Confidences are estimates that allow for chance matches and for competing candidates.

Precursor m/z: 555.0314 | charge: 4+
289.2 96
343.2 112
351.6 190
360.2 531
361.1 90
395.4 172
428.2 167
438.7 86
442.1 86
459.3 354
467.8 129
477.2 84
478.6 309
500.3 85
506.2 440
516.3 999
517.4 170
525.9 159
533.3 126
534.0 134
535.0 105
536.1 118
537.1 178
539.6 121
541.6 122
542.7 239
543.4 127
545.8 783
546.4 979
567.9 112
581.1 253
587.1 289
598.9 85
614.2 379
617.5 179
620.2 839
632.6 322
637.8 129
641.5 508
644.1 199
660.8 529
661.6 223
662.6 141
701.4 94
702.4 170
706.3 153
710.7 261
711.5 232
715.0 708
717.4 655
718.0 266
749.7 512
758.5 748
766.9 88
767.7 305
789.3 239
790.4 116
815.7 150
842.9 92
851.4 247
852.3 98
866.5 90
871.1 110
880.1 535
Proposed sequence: LTGKHETADINTFSWGVANR
Confidence: 99%
Chemical formula: C97H149N29O31
Calculated monoisotopic mass: 2216.0974 Da
Explained intensity: 42%
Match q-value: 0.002
Neutral mass: 2216.096 Da
Stretches of unproven order: L1-I10, N11-T12, N19-R20
Annotated peaks:
| m/z | ion |
|---|---|
| 516.3 | y5 |
| 620.2 | b17 3+ |
| 758.5 | b14 2+ |
| 715.0 | b13 2+ |
| 880.1 | b16 2+ |
| 360.2 | y3 |
| 641.5 | b12 2+ |
| 506.2 | b14 3+ |
| 459.3 | y4 |
| 851.4 | b15 2+ |
| 789.3 | y7 |
| 395.4 | y7 2+ |
| 702.4 | y6 |
| 517.4 | y5 13C |
| 534.0 | b10 2+ |
| 790.4 | y7 13C |
| 343.2 | y3-NH3 |
| 289.2 | y2 |
| 361.1 | y3 13C |
| 477.2 | b9 2+ or b13 3+ |

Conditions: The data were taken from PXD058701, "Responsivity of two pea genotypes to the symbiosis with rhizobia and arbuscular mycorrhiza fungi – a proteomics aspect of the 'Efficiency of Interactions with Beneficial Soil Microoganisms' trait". The origin of the sample is Lathyrus oleraceus. Roots ground frozen, phenol extraction with methanol/ammonium acetate precipitation, TCEP/iodoacetamide, trypsin digestion, C18 stage-tip cleanup; label-free nanoLC (PepMap C18) DDA on LTQ-Orbitrap XL. The sample: strain: k-8274 (cv. Vendevil, highly responsive); material: root; treatment: Rhizobium leguminosarum bv. viciae RCAM 1026 + arbuscular mycorrhizal fungi; time: 4 weeks growth; medium: non-sterile soil. The peptides result from digestion with trypsin. Fragmentation was carried out by CID. MS2 resolution: low (0.5 m/z tolerance).